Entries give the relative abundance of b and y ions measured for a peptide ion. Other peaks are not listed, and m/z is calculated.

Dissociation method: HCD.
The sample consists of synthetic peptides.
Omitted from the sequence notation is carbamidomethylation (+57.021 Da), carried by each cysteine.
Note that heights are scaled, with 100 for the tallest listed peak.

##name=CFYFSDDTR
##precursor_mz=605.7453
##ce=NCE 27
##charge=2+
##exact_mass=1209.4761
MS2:
175.119 / 3 <y(1)>
276.167 / 31 <y(2)>
308.106 / 48 <b(2)>
391.194 / 5 <y(3)>
452.196 / 1 <y(7)++>
471.170 / 27 <b(3)>
506.221 / 5 <y(4)>
593.253 / 33 <y(5)>
740.321 / 62 <y(6)>
903.384 / 100 <y(7)>
1050.453 / 8 <y(8)>
$$$$

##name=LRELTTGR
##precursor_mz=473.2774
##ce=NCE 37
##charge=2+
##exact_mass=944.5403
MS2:
175.119 / 38 <y(1)>
232.140 / 9 <y(2)>
270.192 / 18 <b(2)>
333.188 / 14 <y(3)>
399.235 / 13 <b(3)>
416.735 / 16 <y(7)++>
434.236 / 35 <y(4)>
512.319 / 14 <b(4)>
547.320 / 47 <y(5)>
613.367 / 19 <b(5)>
676.362 / 100 <y(6)>
714.414 / 12 <b(6)>
771.436 / 21 <b(7)>
$$$$

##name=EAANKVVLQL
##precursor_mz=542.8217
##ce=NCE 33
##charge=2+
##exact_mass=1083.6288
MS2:
132.102 / 97 <y(1)>
201.087 / 46 <b(2)>
260.160 / 73 <y(2)>
272.124 / 8 <b(3)>
373.245 / 19 <y(3)>
386.167 / 8 <b(4)>
413.245 / 32 <b(8)++>
514.262 / 32 <b(5)>
613.330 / 73 <b(6)>
699.476 / 19 <y(6)>
712.399 / 100 <b(7)>
813.519 / 19 <y(7)>
825.483 / 70 <b(8)>
884.556 / 27 <y(8)>
953.541 / 11 <b(9)>
$$$$

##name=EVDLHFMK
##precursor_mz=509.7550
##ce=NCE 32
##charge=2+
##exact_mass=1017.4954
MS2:
147.113 / 62 <y(1)>
229.118 / 15 <b(2)>
278.153 / 45 <y(2)>
281.644 / 8 <y(4)++>
338.186 / 27 <y(5)++>
344.145 / 12 <b(3)>
395.699 / 28 <y(6)++>
425.222 / 65 <y(3)>
445.234 / 19 <y(7)++>
457.229 / 1 <b(4)>
562.281 / 88 <y(4)>
594.288 / 9 <b(5)>
675.365 / 36 <y(5)>
741.357 / 12 <b(6)>
790.392 / 100 <y(6)>
872.397 / 10 <b(7)>
889.460 / 8 <y(7)>
$$$$

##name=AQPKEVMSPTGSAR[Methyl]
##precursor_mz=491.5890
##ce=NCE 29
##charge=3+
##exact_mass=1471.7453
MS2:
189.135 / 4 <y(1)>
200.103 / 65 <b(2)>
301.666 / 90 <y(6)++>
345.182 / 15 <y(7)++>
404.225 / 42 <y(4)>
505.273 / 63 <y(5)>
554.293 / 4 <b(5)>
588.806 / 4 <y(11)++>
602.326 / 100 <y(6)>
637.332 / 62 <y(12)++>
653.362 / 29 <b(6)>
689.358 / 36 <y(7)>
784.402 / 8 <b(7)>
820.398 / 14 <y(8)>
871.434 / 13 <b(8)>
919.467 / 8 <y(9)>
1048.509 / 20 <y(10)>
$$$$

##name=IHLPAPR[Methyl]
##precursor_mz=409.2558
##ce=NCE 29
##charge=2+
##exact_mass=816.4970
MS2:
189.135 / 6 <y(1)>
251.150 / 72 <b(2)>
286.187 / 4 <y(2)>
352.714 / 10 <y(6)++>
357.224 / 2 <y(3)>
364.234 / 27 <b(3)>
454.277 / 100 <y(4)>
567.361 / 49 <y(5)>
704.420 / 2 <y(6)>
$$$$